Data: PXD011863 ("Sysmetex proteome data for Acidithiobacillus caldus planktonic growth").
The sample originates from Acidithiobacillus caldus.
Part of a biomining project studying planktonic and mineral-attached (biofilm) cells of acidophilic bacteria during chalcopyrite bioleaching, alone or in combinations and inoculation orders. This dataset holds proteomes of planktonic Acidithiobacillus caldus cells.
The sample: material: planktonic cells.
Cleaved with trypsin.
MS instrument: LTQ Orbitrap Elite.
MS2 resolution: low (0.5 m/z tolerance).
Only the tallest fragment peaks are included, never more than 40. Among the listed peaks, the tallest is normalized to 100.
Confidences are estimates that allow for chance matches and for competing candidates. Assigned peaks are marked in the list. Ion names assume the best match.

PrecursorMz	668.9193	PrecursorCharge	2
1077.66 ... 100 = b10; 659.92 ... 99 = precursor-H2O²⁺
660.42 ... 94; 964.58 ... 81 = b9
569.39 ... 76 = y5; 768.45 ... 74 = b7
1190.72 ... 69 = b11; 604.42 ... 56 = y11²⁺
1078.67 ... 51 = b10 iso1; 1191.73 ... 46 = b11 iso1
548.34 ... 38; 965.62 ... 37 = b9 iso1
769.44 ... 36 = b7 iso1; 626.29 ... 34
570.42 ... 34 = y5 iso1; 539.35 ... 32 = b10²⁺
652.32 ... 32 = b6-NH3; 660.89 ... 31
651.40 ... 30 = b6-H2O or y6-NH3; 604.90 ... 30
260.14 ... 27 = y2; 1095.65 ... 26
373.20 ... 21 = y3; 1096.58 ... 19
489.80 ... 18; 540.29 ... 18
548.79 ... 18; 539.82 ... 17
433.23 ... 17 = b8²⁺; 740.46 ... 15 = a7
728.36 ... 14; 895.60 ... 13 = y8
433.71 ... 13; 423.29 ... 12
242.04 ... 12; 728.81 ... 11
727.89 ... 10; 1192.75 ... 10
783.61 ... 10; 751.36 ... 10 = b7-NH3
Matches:
1) EVGRLNVPVILK (very strong, 99%)
Elemental formula: C61H109N17O16 | Monoisotopic mass: 1335.8238 Da | Backbone bonds with an ion: 7 of 11 | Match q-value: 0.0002 | Protein match: 3-deoxy-7-phosphoheptulonate synthase (BAE27_06605, A0A1E7YZJ6) | Residues: 197-208 | Species: Acidithiobacillus caldus | Observed mass: 1335.824 Da